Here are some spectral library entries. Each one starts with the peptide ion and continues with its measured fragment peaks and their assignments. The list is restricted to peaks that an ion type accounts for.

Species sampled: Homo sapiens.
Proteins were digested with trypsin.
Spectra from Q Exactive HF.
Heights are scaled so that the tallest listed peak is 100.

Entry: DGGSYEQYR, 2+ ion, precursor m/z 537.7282
136.076:62.5 <imm Y>
145.061:41.0 <a2>
158.093:17.8 <y1-NH3>
173.056:61.9 <b2>
175.118:100.0 <y1>
230.077:40.1 <b3>
299.099:14.2 <b4-H2O>
321.157:12.6 <y2-NH3>
338.183:22.0 <y2>
466.242:43.3 <y3>
595.285:80.9 <y4>
758.346:74.0 <y5>
845.381:38.5 <y6>
902.406:29.5 <y7>
Confidence: high